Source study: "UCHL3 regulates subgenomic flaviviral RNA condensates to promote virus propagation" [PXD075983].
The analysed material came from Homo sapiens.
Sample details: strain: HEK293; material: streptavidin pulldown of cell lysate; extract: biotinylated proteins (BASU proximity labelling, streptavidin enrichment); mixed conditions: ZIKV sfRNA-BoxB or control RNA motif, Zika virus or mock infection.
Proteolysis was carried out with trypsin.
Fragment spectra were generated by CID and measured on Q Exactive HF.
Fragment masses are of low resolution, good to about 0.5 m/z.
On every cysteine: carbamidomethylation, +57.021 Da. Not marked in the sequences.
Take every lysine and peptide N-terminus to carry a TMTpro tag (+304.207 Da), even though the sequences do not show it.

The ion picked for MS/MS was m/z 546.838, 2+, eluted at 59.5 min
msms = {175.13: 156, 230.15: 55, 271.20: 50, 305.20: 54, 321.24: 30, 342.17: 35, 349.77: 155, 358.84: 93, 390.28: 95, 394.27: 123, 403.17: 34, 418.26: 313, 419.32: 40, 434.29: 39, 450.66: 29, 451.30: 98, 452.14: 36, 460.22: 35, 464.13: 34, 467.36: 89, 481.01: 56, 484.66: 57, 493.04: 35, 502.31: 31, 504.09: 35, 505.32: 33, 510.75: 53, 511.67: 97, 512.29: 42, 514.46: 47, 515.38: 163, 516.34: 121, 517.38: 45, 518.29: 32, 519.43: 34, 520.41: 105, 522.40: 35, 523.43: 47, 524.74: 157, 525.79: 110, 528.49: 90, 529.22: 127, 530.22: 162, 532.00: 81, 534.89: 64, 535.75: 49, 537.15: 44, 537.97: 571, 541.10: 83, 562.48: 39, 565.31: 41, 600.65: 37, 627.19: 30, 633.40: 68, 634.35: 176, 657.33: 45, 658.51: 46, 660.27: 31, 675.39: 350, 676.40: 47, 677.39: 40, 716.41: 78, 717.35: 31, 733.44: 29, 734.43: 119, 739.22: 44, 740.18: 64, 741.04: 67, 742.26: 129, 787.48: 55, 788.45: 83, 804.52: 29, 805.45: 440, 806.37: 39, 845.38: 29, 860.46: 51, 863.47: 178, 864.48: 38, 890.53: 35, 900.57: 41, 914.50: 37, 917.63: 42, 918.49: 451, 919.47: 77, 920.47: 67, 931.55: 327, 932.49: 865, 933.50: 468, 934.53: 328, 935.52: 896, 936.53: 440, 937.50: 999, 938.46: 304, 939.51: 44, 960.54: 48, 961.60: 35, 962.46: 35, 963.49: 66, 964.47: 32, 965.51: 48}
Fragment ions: 175.13 (y1+); 460.22 (y4+); 675.39 (y6+); 418.26 (b1+); 633.40 (b3+); 734.43 (b4+); 805.45 (b5+); 918.49 (b6+); 271.20 (y2-NH3+); 342.17 (y3-NH3+); 530.22 (y5-NH3+); 657.33 (y6-H2O+); 716.41 (b4-H2O+); 787.48 (b5-H2O+); 788.45 (b5-NH3+); 900.57 (b6-H2O+); 390.28 (a1+); 529.22 (b2-NH3+ or y5-H2O+); 537.97 (precursor-H2O++); 419.32 (b1+ M+1); 676.40 (y6+ M+1); 806.37 (b5+ M+1); 919.47 (b6+ M+1)
First choice: IQSTALR
P(correct): 85%
Not ruled out: something unlisted (confidence 15%)
Formula: C41[13C]7H86N12[15N]2O14; Monoisotopic mass: 1091.6623 Da; Share of listed intensity explained: 28%; Measured neutral mass: 1091.661 Da; Residues the ladder does not order: Q2-S3